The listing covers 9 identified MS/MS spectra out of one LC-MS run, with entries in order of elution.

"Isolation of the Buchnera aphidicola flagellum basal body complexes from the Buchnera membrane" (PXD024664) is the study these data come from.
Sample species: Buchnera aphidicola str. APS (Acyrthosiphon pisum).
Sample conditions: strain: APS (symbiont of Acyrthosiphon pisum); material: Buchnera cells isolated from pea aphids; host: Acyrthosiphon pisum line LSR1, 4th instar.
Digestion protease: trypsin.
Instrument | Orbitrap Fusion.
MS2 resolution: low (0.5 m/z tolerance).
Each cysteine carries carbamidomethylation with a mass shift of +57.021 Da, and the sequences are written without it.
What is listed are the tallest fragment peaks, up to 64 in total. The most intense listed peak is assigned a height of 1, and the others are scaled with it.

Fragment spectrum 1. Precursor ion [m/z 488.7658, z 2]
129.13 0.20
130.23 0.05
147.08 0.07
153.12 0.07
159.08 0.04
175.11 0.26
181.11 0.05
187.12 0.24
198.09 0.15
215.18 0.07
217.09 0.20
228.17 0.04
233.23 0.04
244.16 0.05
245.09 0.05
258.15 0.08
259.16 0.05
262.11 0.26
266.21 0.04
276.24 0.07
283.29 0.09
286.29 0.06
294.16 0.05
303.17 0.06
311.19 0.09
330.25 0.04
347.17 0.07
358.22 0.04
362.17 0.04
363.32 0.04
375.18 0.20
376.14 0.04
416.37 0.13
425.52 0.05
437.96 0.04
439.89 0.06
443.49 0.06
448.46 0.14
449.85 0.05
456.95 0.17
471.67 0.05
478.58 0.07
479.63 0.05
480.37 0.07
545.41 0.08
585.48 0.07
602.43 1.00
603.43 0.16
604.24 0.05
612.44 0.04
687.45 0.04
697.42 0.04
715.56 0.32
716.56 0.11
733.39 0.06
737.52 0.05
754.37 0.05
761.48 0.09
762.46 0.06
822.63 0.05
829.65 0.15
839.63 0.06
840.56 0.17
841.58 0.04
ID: M[+15.9949]NIGEIKR - high, 99%
What each peak is:
129.13 0.20 "?"
130.23 0.05 "?"
147.08 0.07 "?"
153.12 0.07 "?"
159.08 0.04 "?"
175.11 0.26 "y1"
181.11 0.05 "?"
187.12 0.24 "?"
198.09 0.15 "?"
215.18 0.07 "?"
217.09 0.20 "?"
228.17 0.04 "?"
233.23 0.04 "?"
244.16 0.05 "b2-H2O"
245.09 0.05 "b2-NH3"
258.15 0.08 "?"
259.16 0.05 "?"
262.11 0.26 "b2"
266.21 0.04 "?"
276.24 0.07 "?"
283.29 0.09 "?"
286.29 0.06 "y2-NH3"
294.16 0.05 "?"
303.17 0.06 "?"
311.19 0.09 "?"
330.25 0.04 "?"
347.17 0.07 "a3"
358.22 0.04 "b3-NH3"
362.17 0.04 "?"
363.32 0.04 "?"
375.18 0.20 "b3"
376.14 0.04 "b3 isotope"
416.37 0.13 "y3"
425.52 0.05 "?"
437.96 0.04 "?"
439.89 0.06 "?"
443.49 0.06 "?"
448.46 0.14 "?"
449.85 0.05 "?"
456.95 0.17 "?"
471.67 0.05 "?"
478.58 0.07 "?"
479.63 0.05 "?"
480.37 0.07 "?"
545.41 0.08 "y4"
585.48 0.07 "y5-NH3"
602.43 1.00 "y5"
603.43 0.16 "y5 isotope"
604.24 0.05 "?"
612.44 0.04 "?"
687.45 0.04 "?"
697.42 0.04 "y6-H2O"
715.56 0.32 "y6"
716.56 0.11 "y6 isotope"
733.39 0.06 "?"
737.52 0.05 "?"
754.37 0.05 "?"
761.48 0.09 "?"
762.46 0.06 "?"
822.63 0.05 "?"
829.65 0.15 "y7"
839.63 0.06 "?"
840.56 0.17 "?"
841.58 0.04 "?"

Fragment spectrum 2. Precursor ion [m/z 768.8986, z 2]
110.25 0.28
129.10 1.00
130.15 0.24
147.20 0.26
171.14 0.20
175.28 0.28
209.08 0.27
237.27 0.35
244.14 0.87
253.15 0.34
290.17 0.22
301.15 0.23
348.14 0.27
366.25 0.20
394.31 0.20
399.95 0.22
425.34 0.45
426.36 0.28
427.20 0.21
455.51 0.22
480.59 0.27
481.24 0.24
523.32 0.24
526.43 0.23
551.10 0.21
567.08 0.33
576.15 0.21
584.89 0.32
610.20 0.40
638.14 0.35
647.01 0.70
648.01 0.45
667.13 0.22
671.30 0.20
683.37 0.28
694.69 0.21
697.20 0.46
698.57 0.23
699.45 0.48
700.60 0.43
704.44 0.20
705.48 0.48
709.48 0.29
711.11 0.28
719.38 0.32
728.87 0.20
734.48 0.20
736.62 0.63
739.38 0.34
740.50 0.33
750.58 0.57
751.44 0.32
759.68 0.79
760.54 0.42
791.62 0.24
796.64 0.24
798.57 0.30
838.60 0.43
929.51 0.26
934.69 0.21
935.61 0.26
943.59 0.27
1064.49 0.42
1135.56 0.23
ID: HDIHVHVPEGATPK - high, 99%
What each peak is:
110.25 0.28 "?"
129.10 1.00 "y1-H2O"
130.15 0.24 "?"
147.20 0.26 "y1"
171.14 0.20 "?"
175.28 0.28 "?"
209.08 0.27 "?"
237.27 0.35 "?"
244.14 0.87 "y2"
253.15 0.34 "b2"
290.17 0.22 "?"
301.15 0.23 "?"
348.14 0.27 "b3-H2O"
366.25 0.20 "b3"
394.31 0.20 "?"
399.95 0.22 "y8++"
425.34 0.45 "?"
426.36 0.28 "?"
427.20 0.21 "?"
455.51 0.22 "?"
480.59 0.27 "?"
481.24 0.24 "?"
523.32 0.24 "?"
526.43 0.23 "?"
551.10 0.21 "?"
567.08 0.33 "?"
576.15 0.21 "?"
584.89 0.32 "?"
610.20 0.40 "?"
638.14 0.35 "?"
647.01 0.70 "?"
648.01 0.45 "?"
667.13 0.22 "?"
671.30 0.20 "?"
683.37 0.28 "?"
694.69 0.21 "?"
697.20 0.46 "?"
698.57 0.23 "?"
699.45 0.48 "y7"
700.60 0.43 "?"
704.44 0.20 "?"
705.48 0.48 "?"
709.48 0.29 "?"
711.11 0.28 "?"
719.38 0.32 "?"
728.87 0.20 "?"
734.48 0.20 "?"
736.62 0.63 "?"
739.38 0.34 "b6"
740.50 0.33 "?"
750.58 0.57 "?"
751.44 0.32 "?"
759.68 0.79 "parent-H2O++"
760.54 0.42 "?"
791.62 0.24 "?"
796.64 0.24 "?"
798.57 0.30 "y8"
838.60 0.43 "b7"
929.51 0.26 "?"
934.69 0.21 "?"
935.61 0.26 "y9 or b8"
943.59 0.27 "?"
1064.49 0.42 "b9"
1135.56 0.23 "?"

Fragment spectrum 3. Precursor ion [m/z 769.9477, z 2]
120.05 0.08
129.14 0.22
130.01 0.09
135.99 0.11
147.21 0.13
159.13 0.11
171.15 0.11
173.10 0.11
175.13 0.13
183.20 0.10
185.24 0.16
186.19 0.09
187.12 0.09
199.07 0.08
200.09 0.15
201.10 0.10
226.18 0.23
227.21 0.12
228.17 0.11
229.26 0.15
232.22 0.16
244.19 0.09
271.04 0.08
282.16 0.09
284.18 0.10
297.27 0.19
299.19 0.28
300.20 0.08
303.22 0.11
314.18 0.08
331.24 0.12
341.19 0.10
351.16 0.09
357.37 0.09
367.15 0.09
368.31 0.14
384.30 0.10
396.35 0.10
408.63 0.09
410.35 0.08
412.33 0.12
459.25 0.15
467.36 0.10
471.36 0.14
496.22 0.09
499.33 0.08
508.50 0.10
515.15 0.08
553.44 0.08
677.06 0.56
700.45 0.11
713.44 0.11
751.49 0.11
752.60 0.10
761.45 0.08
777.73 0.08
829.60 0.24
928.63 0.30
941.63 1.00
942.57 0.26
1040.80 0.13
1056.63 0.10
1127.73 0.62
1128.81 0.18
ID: LANISVPEKAEVIR - high, 99%
What each peak is:
120.05 0.08 "?"
129.14 0.22 "?"
130.01 0.09 "?"
135.99 0.11 "?"
147.21 0.13 "?"
159.13 0.11 "?"
171.15 0.11 "?"
173.10 0.11 "?"
175.13 0.13 "y1"
183.20 0.10 "?"
185.24 0.16 "b2"
186.19 0.09 "?"
187.12 0.09 "?"
199.07 0.08 "?"
200.09 0.15 "?"
201.10 0.10 "?"
226.18 0.23 "?"
227.21 0.12 "?"
228.17 0.11 "?"
229.26 0.15 "?"
232.22 0.16 "?"
244.19 0.09 "?"
271.04 0.08 "?"
282.16 0.09 "b3-NH3"
284.18 0.10 "?"
297.27 0.19 "?"
299.19 0.28 "b3"
300.20 0.08 "?"
303.22 0.11 "?"
314.18 0.08 "?"
331.24 0.12 "?"
341.19 0.10 "?"
351.16 0.09 "?"
357.37 0.09 "?"
367.15 0.09 "?"
368.31 0.14 "?"
384.30 0.10 "a4"
396.35 0.10 "?"
408.63 0.09 "?"
410.35 0.08 "?"
412.33 0.12 "b4"
459.25 0.15 "?"
467.36 0.10 "?"
471.36 0.14 "a5 or y8++"
496.22 0.09 "?"
499.33 0.08 "b5"
508.50 0.10 "?"
515.15 0.08 "?"
553.44 0.08 "?"
677.06 0.56 "?"
700.45 0.11 "?"
713.44 0.11 "y13++"
751.49 0.11 "?"
752.60 0.10 "?"
761.45 0.08 "?"
777.73 0.08 "?"
829.60 0.24 "?"
928.63 0.30 "?"
941.63 1.00 "y8"
942.57 0.26 "y8 isotope"
1040.80 0.13 "y9"
1056.63 0.10 "?"
1127.73 0.62 "y10"
1128.81 0.18 "y10 isotope"

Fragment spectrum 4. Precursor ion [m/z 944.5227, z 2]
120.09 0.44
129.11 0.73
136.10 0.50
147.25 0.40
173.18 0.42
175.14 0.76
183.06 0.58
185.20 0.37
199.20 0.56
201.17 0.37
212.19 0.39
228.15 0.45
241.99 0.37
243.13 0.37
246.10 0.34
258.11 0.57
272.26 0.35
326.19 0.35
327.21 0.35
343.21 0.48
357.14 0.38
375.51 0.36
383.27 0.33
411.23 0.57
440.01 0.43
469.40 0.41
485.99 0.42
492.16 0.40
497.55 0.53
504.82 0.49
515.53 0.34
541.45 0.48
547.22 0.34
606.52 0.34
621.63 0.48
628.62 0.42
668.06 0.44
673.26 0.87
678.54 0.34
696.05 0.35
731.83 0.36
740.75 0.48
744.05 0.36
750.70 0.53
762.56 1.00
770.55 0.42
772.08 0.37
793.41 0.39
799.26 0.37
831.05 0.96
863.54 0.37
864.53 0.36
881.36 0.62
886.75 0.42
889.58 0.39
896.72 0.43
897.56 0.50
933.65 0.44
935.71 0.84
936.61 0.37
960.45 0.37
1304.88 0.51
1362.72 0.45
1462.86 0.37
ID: KVVVTGPSKDDIPMFVR - fairly high, 90%
What each peak is:
120.09 0.44 "imm. F"
129.11 0.73 "?"
136.10 0.50 "?"
147.25 0.40 "?"
173.18 0.42 "?"
175.14 0.76 "y1"
183.06 0.58 "?"
185.20 0.37 "?"
199.20 0.56 "?"
201.17 0.37 "?"
212.19 0.39 "?"
228.15 0.45 "b2"
241.99 0.37 "?"
243.13 0.37 "?"
246.10 0.34 "?"
258.11 0.57 "?"
272.26 0.35 "?"
326.19 0.35 "?"
327.21 0.35 "b3"
343.21 0.48 "?"
357.14 0.38 "?"
375.51 0.36 "?"
383.27 0.33 "?"
411.23 0.57 "?"
440.01 0.43 "?"
469.40 0.41 "?"
485.99 0.42 "?"
492.16 0.40 "?"
497.55 0.53 "?"
504.82 0.49 "?"
515.53 0.34 "?"
541.45 0.48 "?"
547.22 0.34 "?"
606.52 0.34 "?"
621.63 0.48 "?"
628.62 0.42 "?"
668.06 0.44 "?"
673.26 0.87 "?"
678.54 0.34 "?"
696.05 0.35 "?"
731.83 0.36 "?"
740.75 0.48 "?"
744.05 0.36 "?"
750.70 0.53 "?"
762.56 1.00 "y6"
770.55 0.42 "?"
772.08 0.37 "?"
793.41 0.39 "?"
799.26 0.37 "?"
831.05 0.96 "y15++"
863.54 0.37 "?"
864.53 0.36 "?"
881.36 0.62 "?"
886.75 0.42 "?"
889.58 0.39 "?"
896.72 0.43 "b9"
897.56 0.50 "?"
933.65 0.44 "?"
935.71 0.84 "parent-H2O++"
936.61 0.37 "?"
960.45 0.37 "?"
1304.88 0.51 "y11"
1362.72 0.45 "?"
1462.86 0.37 "y13"

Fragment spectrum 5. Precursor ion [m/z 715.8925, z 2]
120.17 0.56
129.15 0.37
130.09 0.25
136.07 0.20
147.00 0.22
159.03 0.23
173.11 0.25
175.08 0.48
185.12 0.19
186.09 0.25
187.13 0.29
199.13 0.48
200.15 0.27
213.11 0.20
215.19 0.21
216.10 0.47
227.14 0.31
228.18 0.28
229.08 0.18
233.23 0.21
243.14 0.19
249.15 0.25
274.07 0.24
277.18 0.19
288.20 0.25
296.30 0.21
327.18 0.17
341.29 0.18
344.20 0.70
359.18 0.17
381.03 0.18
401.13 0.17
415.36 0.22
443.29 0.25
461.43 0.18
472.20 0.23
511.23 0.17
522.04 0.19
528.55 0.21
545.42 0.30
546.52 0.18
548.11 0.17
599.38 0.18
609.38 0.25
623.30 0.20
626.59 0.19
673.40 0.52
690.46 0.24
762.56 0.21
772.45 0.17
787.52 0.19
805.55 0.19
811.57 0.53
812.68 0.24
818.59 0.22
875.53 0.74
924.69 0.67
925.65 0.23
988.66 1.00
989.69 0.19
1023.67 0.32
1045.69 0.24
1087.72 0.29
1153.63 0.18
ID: TNQVLGQAM[+15.9949]LAIR - high, 99%
What each peak is:
120.17 0.56 "?"
129.15 0.37 "?"
130.09 0.25 "?"
136.07 0.20 "?"
147.00 0.22 "?"
159.03 0.23 "?"
173.11 0.25 "?"
175.08 0.48 "y1"
185.12 0.19 "?"
186.09 0.25 "?"
187.13 0.29 "?"
199.13 0.48 "b2-NH3"
200.15 0.27 "?"
213.11 0.20 "?"
215.19 0.21 "?"
216.10 0.47 "b2"
227.14 0.31 "?"
228.18 0.28 "?"
229.08 0.18 "?"
233.23 0.21 "?"
243.14 0.19 "?"
249.15 0.25 "?"
274.07 0.24 "?"
277.18 0.19 "?"
288.20 0.25 "y2"
296.30 0.21 "?"
327.18 0.17 "b3-NH3"
341.29 0.18 "y3-H2O"
344.20 0.70 "b3"
359.18 0.17 "y3"
381.03 0.18 "?"
401.13 0.17 "?"
415.36 0.22 "a4"
443.29 0.25 "b4"
461.43 0.18 "?"
472.20 0.23 "?"
511.23 0.17 "?"
522.04 0.19 "?"
528.55 0.21 "?"
545.42 0.30 "?"
546.52 0.18 "?"
548.11 0.17 "?"
599.38 0.18 "?"
609.38 0.25 "?"
623.30 0.20 "?"
626.59 0.19 "?"
673.40 0.52 "y6-NH3"
690.46 0.24 "y6"
762.56 0.21 "?"
772.45 0.17 "?"
787.52 0.19 "?"
805.55 0.19 "?"
811.57 0.53 "?"
812.68 0.24 "?"
818.59 0.22 "y7"
875.53 0.74 "y8"
924.69 0.67 "?"
925.65 0.23 "?"
988.66 1.00 "y9"
989.69 0.19 "y9 isotope"
1023.67 0.32 "?"
1045.69 0.24 "?"
1087.72 0.29 "y10"
1153.63 0.18 "?"

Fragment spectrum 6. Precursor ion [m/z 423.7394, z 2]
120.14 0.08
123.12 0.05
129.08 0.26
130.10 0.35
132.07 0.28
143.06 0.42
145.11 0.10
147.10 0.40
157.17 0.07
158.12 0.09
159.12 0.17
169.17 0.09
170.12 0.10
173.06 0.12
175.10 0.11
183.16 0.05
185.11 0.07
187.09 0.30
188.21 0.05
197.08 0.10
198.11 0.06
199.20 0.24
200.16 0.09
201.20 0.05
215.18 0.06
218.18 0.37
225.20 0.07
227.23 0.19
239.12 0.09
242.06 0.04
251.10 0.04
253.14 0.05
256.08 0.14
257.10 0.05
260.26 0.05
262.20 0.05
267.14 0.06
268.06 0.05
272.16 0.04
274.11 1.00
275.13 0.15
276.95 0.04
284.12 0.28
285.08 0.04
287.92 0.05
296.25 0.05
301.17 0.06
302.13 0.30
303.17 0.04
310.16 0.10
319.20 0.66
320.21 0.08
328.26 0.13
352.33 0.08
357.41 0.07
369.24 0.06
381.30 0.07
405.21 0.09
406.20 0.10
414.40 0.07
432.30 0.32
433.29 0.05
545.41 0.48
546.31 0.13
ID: DWLITAK - high, 99%
What each peak is:
120.14 0.08 "?"
123.12 0.05 "?"
129.08 0.26 "y1-H2O"
130.10 0.35 "y1-NH3"
132.07 0.28 "?"
143.06 0.42 "?"
145.11 0.10 "?"
147.10 0.40 "y1"
157.17 0.07 "?"
158.12 0.09 "?"
159.12 0.17 "imm. W"
169.17 0.09 "?"
170.12 0.10 "?"
173.06 0.12 "?"
175.10 0.11 "?"
183.16 0.05 "?"
185.11 0.07 "?"
187.09 0.30 "?"
188.21 0.05 "?"
197.08 0.10 "?"
198.11 0.06 "?"
199.20 0.24 "?"
200.16 0.09 "?"
201.20 0.05 "?"
215.18 0.06 "?"
218.18 0.37 "y2"
225.20 0.07 "?"
227.23 0.19 "?"
239.12 0.09 "?"
242.06 0.04 "?"
251.10 0.04 "?"
253.14 0.05 "?"
256.08 0.14 "?"
257.10 0.05 "?"
260.26 0.05 "?"
262.20 0.05 "?"
267.14 0.06 "?"
268.06 0.05 "?"
272.16 0.04 "?"
274.11 1.00 "a2"
275.13 0.15 "?"
276.95 0.04 "?"
284.12 0.28 "b2-H2O"
285.08 0.04 "?"
287.92 0.05 "?"
296.25 0.05 "?"
301.17 0.06 "y3-H2O"
302.13 0.30 "b2"
303.17 0.04 "?"
310.16 0.10 "?"
319.20 0.66 "y3"
320.21 0.08 "?"
328.26 0.13 "?"
352.33 0.08 "?"
357.41 0.07 "?"
369.24 0.06 "?"
381.30 0.07 "?"
405.21 0.09 "?"
406.20 0.10 "?"
414.40 0.07 "?"
432.30 0.32 "y4"
433.29 0.05 "y4 isotope"
545.41 0.48 "y5"
546.31 0.13 "y5 isotope"

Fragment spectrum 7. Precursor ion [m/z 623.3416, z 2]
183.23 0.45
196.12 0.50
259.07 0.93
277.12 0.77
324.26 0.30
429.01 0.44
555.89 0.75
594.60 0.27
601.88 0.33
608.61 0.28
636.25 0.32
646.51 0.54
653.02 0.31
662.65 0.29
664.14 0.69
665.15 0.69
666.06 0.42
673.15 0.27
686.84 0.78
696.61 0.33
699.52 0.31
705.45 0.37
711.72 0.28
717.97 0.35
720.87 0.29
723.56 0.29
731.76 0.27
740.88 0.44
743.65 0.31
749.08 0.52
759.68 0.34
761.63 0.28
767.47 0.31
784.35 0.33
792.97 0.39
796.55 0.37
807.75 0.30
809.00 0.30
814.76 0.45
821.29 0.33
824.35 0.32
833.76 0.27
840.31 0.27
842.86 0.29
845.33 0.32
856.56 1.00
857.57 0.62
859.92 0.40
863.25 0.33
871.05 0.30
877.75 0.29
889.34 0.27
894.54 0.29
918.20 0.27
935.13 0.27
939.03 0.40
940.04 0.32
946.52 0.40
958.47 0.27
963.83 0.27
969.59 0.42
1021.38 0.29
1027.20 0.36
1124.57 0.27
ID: EM[+15.9949]LPILESVAK - high, 99%
What each peak is:
183.23 0.45 "?"
196.12 0.50 "?"
259.07 0.93 "b2-H2O"
277.12 0.77 "b2"
324.26 0.30 "?"
429.01 0.44 "y8++"
555.89 0.75 "?"
594.60 0.27 "?"
601.88 0.33 "?"
608.61 0.28 "?"
636.25 0.32 "?"
646.51 0.54 "y6"
653.02 0.31 "?"
662.65 0.29 "?"
664.14 0.69 "?"
665.15 0.69 "?"
666.06 0.42 "?"
673.15 0.27 "?"
686.84 0.78 "?"
696.61 0.33 "?"
699.52 0.31 "?"
705.45 0.37 "?"
711.72 0.28 "?"
717.97 0.35 "?"
720.87 0.29 "?"
723.56 0.29 "?"
731.76 0.27 "?"
740.88 0.44 "?"
743.65 0.31 "?"
749.08 0.52 "?"
759.68 0.34 "y7"
761.63 0.28 "?"
767.47 0.31 "?"
784.35 0.33 "?"
792.97 0.39 "?"
796.55 0.37 "?"
807.75 0.30 "?"
809.00 0.30 "?"
814.76 0.45 "?"
821.29 0.33 "?"
824.35 0.32 "?"
833.76 0.27 "?"
840.31 0.27 "?"
842.86 0.29 "?"
845.33 0.32 "?"
856.56 1.00 "y8"
857.57 0.62 "y8 isotope"
859.92 0.40 "?"
863.25 0.33 "?"
871.05 0.30 "?"
877.75 0.29 "?"
889.34 0.27 "?"
894.54 0.29 "?"
918.20 0.27 "?"
935.13 0.27 "?"
939.03 0.40 "?"
940.04 0.32 "?"
946.52 0.40 "?"
958.47 0.27 "?"
963.83 0.27 "?"
969.59 0.42 "y9"
1021.38 0.29 "?"
1027.20 0.36 "?"
1124.57 0.27 "?"

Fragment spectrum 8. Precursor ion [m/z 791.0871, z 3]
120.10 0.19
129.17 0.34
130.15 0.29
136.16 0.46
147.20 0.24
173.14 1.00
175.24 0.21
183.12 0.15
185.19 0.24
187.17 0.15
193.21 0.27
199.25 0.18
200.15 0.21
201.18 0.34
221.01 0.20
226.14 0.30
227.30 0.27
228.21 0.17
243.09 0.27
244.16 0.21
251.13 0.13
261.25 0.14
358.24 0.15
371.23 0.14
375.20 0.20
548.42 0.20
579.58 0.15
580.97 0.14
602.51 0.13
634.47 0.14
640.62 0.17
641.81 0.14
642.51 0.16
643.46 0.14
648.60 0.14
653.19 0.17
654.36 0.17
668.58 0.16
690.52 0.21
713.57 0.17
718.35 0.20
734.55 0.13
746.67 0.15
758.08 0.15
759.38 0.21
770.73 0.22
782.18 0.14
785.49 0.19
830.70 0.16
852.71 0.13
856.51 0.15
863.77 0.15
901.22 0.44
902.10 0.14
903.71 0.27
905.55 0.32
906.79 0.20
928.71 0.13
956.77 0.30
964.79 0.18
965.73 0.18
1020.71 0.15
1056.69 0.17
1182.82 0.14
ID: SINQQFNLMLNTHIDKVEVK - high, 99%
What each peak is:
120.10 0.19 "imm. F"
129.17 0.34 "y1-H2O"
130.15 0.29 "?"
136.16 0.46 "?"
147.20 0.24 "y1"
173.14 1.00 "a2"
175.24 0.21 "?"
183.12 0.15 "b2-H2O"
185.19 0.24 "?"
187.17 0.15 "?"
193.21 0.27 "?"
199.25 0.18 "?"
200.15 0.21 "?"
201.18 0.34 "b2"
221.01 0.20 "?"
226.14 0.30 "?"
227.30 0.27 "?"
228.21 0.17 "?"
243.09 0.27 "?"
244.16 0.21 "?"
251.13 0.13 "?"
261.25 0.14 "?"
358.24 0.15 "y3-NH3"
371.23 0.14 "?"
375.20 0.20 "y3"
548.42 0.20 "?"
579.58 0.15 "?"
580.97 0.14 "?"
602.51 0.13 "y5"
634.47 0.14 "?"
640.62 0.17 "?"
641.81 0.14 "?"
642.51 0.16 "?"
643.46 0.14 "?"
648.60 0.14 "y11++"
653.19 0.17 "?"
654.36 0.17 "?"
668.58 0.16 "?"
690.52 0.21 "?"
713.57 0.17 "?"
718.35 0.20 "b6"
734.55 0.13 "?"
746.67 0.15 "?"
758.08 0.15 "?"
759.38 0.21 "?"
770.73 0.22 "y13++"
782.18 0.14 "?"
785.49 0.19 "parent-H2O+++"
830.70 0.16 "y7"
852.71 0.13 "?"
856.51 0.15 "?"
863.77 0.15 "?"
901.22 0.44 "y15++"
902.10 0.14 "?"
903.71 0.27 "?"
905.55 0.32 "?"
906.79 0.20 "?"
928.71 0.13 "?"
956.77 0.30 "?"
964.79 0.18 "?"
965.73 0.18 "?"
1020.71 0.15 "?"
1056.69 0.17 "?"
1182.82 0.14 "y10"

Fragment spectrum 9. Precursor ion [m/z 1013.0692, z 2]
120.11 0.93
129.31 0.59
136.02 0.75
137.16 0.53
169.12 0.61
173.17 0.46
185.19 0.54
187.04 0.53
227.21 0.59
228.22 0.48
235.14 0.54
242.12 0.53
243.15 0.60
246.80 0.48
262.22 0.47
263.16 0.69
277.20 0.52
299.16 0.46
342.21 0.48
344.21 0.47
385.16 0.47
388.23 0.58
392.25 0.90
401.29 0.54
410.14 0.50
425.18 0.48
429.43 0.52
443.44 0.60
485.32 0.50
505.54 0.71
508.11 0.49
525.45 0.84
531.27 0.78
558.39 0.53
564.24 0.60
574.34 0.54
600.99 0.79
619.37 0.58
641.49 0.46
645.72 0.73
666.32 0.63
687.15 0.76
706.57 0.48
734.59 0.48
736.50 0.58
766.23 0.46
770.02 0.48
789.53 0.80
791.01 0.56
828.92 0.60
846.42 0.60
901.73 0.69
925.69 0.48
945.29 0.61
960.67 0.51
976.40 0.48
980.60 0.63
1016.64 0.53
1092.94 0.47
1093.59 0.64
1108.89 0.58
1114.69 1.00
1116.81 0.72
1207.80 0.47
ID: YVELLSLVQDQIVHLQK - fairly high, 95%
What each peak is:
120.11 0.93 "?"
129.31 0.59 "?"
136.02 0.75 "?"
137.16 0.53 "?"
169.12 0.61 "?"
173.17 0.46 "?"
185.19 0.54 "?"
187.04 0.53 "?"
227.21 0.59 "?"
228.22 0.48 "?"
235.14 0.54 "a2"
242.12 0.53 "?"
243.15 0.60 "?"
246.80 0.48 "?"
262.22 0.47 "?"
263.16 0.69 "b2"
277.20 0.52 "?"
299.16 0.46 "?"
342.21 0.48 "?"
344.21 0.47 "?"
385.16 0.47 "?"
388.23 0.58 "y3"
392.25 0.90 "b3"
401.29 0.54 "?"
410.14 0.50 "?"
425.18 0.48 "?"
429.43 0.52 "?"
443.44 0.60 "?"
485.32 0.50 "?"
505.54 0.71 "?"
508.11 0.49 "?"
525.45 0.84 "y4"
531.27 0.78 "?"
558.39 0.53 "?"
564.24 0.60 "?"
574.34 0.54 "?"
600.99 0.79 "?"
619.37 0.58 "?"
641.49 0.46 "?"
645.72 0.73 "?"
666.32 0.63 "?"
687.15 0.76 "?"
706.57 0.48 "?"
734.59 0.48 "?"
736.50 0.58 "?"
766.23 0.46 "?"
770.02 0.48 "?"
789.53 0.80 "?"
791.01 0.56 "?"
828.92 0.60 "?"
846.42 0.60 "?"
901.73 0.69 "?"
925.69 0.48 "?"
945.29 0.61 "?"
960.67 0.51 "?"
976.40 0.48 "?"
980.60 0.63 "y8"
1016.64 0.53 "?"
1092.94 0.47 "?"
1093.59 0.64 "?"
1108.89 0.58 "?"
1114.69 1.00 "?"
1116.81 0.72 "?"
1207.80 0.47 "y10"